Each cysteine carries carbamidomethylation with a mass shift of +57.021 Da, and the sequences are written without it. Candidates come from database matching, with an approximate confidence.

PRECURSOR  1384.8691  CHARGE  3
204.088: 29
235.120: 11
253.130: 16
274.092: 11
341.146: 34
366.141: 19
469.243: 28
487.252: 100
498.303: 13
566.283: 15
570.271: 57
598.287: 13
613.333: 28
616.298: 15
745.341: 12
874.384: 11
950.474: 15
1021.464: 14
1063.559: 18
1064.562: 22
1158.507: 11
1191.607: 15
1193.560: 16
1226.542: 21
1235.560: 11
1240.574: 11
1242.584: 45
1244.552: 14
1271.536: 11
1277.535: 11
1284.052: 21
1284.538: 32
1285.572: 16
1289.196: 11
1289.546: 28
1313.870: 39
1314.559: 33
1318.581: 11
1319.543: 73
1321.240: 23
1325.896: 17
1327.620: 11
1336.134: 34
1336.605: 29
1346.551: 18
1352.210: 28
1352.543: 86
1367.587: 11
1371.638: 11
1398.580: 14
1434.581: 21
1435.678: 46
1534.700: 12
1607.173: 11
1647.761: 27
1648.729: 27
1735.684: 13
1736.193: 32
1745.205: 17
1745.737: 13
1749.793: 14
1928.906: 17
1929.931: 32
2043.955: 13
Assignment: LLRDDEAHLQEDQGEEECFHDCS(+79.97)AS(+79.97)FEEEPGADK
Confidence: 0.90
PTMs: phosphorylation on S23 and phosphorylation on S25
Molecular formula: C164H244N46O73P2S2
Calculated monoisotopic mass: 4151.5711 Da
Precursor mass error: +3.4 ppm
Matched intensity: 39%
Bonds covered: 14 of 33
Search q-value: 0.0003
Species: Homo sapiens
Precursor neutral mass: 4151.585 Da
Residues the ladder does not order: L1-D4, E6-H8, E11-D12, Q13-E15, E16-H20, C22-S25, P30-K34
Fragment annotation: 487.252 (y5), 616.298 (y6), 745.341 (y7), 874.384 (y8), 1021.464 (y9), 498.303 (b4), 613.333 (b5), 950.474 (b8), 1063.559 (b9), 1191.607 (b10), 1435.678 (b12), 1749.793 (b15), 1226.542 (b20(2+)), 1284.052 (b21(2+)), 469.243 (y5-H2O), 235.120 (y5-H2O(2+)), 598.287 (y6-H2O), 1398.580 (b23-H3PO4(2+)), 1352.210 (precursor-H3PO4(3+)), 341.146 (internal PGAD), 1064.562 (b9 13C), 1352.543 (precursor-H3PO4(3+) 13C)

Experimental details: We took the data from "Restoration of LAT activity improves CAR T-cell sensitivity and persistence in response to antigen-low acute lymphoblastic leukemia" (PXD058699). The sample comes from Homo sapiens. SDS/TCEP lysis, SP3 digestion with Lys-C/trypsin, TiO2 then Fe-NTA phosphopeptide enrichment, high-pH C18 fractionation into 12 concatenated fractions; SILAC (light/medium/heavy) analysed on Q Exactive HF-X. Sample conditions: strain: Jurkat (CD22BBz CAR clone) co-incubated with NALM6; material: cells; time: 15 min co-incubation; extract: phosphopeptides (TiO2 and Fe-NTA enrichment); fraction: high pH fraction 11. Proteolysis: trypsin. Data were collected with HCD fragmentation on Q Exactive HF-X.